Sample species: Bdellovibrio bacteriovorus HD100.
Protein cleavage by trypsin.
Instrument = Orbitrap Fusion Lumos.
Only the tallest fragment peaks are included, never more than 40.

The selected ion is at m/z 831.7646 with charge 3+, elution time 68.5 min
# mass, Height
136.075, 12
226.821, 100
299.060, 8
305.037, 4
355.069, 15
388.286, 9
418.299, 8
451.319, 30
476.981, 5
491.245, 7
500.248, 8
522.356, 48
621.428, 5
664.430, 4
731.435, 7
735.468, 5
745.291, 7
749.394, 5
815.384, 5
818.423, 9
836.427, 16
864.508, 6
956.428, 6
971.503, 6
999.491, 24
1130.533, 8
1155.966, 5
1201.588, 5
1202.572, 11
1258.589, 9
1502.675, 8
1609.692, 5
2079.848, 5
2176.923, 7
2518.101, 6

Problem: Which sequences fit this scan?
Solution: (tmtpro)-LTDDSYMAGVSNAENVAK(tmtpro)
Certainty: 99%

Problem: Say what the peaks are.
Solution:
y2: 522.356
y1: 451.319
b6: 999.491
b5: 836.427
immonium Y: 136.075
b9: 1258.589
b5-H2O: 818.423
b1: 418.299
b7: 1130.533
a6: 971.503
y5: 864.508
y3: 621.428
b4: 749.394
y4: 735.468

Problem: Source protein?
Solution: Chemotaxis protein (Bd0121, Q6MRG4), residues 164 to 181.

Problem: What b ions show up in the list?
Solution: b1, b4, b5, b6, b7 and b9.